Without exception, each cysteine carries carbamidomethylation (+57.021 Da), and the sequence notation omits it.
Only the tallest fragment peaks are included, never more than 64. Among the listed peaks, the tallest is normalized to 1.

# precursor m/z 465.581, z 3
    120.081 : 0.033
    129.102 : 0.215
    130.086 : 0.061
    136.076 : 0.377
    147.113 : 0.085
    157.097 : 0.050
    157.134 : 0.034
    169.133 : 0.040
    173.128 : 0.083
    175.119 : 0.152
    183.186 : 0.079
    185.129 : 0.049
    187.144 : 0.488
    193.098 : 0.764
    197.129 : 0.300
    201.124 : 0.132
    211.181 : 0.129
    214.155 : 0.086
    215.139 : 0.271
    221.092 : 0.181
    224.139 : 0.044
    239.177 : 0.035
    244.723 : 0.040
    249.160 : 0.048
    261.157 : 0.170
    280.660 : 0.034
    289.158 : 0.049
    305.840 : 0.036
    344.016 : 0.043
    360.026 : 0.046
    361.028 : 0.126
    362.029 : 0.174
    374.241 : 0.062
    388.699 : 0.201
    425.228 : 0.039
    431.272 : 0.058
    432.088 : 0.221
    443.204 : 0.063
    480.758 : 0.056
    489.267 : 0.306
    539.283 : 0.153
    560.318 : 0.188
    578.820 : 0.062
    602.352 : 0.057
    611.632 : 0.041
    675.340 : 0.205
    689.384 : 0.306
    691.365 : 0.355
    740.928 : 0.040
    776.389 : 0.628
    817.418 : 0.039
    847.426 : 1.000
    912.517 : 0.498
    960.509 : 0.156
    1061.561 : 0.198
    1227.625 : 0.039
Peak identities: 847.426 y8+ | 193.098 a2+ | 776.389 y7+ | 187.144 internal-LT-CO | 136.076 immonium Y | 197.129 internal-LT-H2O | 215.139 internal-LT | 675.340 y6+ | 388.699 y7++ | 1061.561 y10+ | 560.318 y5+ | 221.092 b2+ | 960.509 y9+ | 175.119 y1+ | 578.820 y11-H2O++ | 431.272 y4+ | 480.758 y9++ | 185.129 internal-LA | 280.660 y5++ | 157.134 internal-LA-CO
Suggested sequence: GYLTLATDEAGKR, very high, 99%
Mods: none
Chemical formula: C60H99N17O21
Monoisotopic mass: 1393.7201 Da
Share of listed intensity explained: 57%
Backbone bonds with an ion: 9 of 12
Source protein: Tetratricopeptide repeat protein 7B-like (LOC113505761, A0A7E5WU54)
Residues whose order the peaks leave open: G1-Y2, A10-K12

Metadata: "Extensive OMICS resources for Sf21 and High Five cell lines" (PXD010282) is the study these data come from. Organisms in this study: Spodoptera frugiperda and Trichoplusia ni. The protease used was trypsin. The software merged each recognised isotope cluster into one peak at charge 1.